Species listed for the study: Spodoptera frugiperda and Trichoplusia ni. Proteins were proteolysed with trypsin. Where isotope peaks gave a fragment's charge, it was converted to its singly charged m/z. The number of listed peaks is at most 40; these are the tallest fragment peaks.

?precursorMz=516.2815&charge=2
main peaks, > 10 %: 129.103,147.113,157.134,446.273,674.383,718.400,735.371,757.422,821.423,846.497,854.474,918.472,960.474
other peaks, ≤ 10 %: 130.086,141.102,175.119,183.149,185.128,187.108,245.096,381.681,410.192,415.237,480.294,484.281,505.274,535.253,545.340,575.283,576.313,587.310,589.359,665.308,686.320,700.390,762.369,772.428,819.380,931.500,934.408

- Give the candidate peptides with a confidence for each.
  1. LPM(+15.99)EVVTAR, 99%

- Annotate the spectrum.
  y1	175.119
y4	446.273
y5	545.340
y6	674.383
y7	821.423
y8	918.472
y7-CH4SO	757.422
y8-CH4SO	854.474
a2	183.149
parent-CH4SO^2	484.281

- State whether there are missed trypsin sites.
  Missed sites: 0.